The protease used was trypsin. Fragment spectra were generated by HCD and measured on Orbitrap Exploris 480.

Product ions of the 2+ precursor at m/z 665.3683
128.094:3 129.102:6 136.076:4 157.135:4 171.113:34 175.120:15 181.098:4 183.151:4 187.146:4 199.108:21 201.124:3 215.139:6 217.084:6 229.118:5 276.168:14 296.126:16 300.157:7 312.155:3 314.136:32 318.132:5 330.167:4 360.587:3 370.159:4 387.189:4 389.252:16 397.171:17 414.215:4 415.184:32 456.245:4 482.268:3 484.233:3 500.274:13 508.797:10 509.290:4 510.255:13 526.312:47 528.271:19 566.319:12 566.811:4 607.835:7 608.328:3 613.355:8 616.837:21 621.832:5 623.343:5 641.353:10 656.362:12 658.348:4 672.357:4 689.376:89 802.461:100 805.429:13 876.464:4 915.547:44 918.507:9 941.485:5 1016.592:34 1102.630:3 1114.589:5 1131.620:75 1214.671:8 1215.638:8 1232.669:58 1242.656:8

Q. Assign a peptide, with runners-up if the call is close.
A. PTDTLLYHLTR [high]

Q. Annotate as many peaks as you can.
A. 175.120 -> y(1)+, 276.168 -> y(2)+, 389.252 -> y(3)+, 526.312 -> y(4)+, 689.376 -> y(5)+, 802.461 -> y(6)+, 915.547 -> y(7)+, 1016.592 -> y(8)+, 508.797 -> y(8)++, 1131.620 -> y(9)+, 566.319 -> y(9)++, 1232.669 -> y(10)+, 616.837 -> y(10)++, 199.108 -> b(2)+, 314.136 -> b(3)+, 415.184 -> b(4)+, 528.271 -> b(5)+, 641.353 -> b(6)+, 941.485 -> b(8)+, 509.290 -> y(4)-NH3+, 1114.589 -> y(9)-NH3+, 1215.638 -> y(10)-NH3+, 607.835 -> y(10)-H2O++, 608.328 -> y(10)-NH3++, 181.098 -> b(2)-H2O+, 296.126 -> b(3)-H2O+, 397.171 -> b(4)-H2O+, 510.255 -> b(5)-H2O+, 623.343 -> b(6)-H2O+, 171.113 -> a(2)+, 387.189 -> a(4)+, 500.274 -> a(5)+, 613.355 -> a(6)+, 656.362 -> prec-H2O++, 187.146 -> internal TL-CO, 215.139 -> internal TL, 217.084 -> internal TD, 312.155 -> internal DTL-H2O, 318.132 -> internal TDT, 330.167 -> internal DTL, 414.215 -> internal LYH, 136.076 -> Y immonium

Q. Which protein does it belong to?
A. Formate dehydrogenase (GFC01_04340, A0A6N7INC2, Desulfofundulus thermobenzoicus), residues 301 to 311.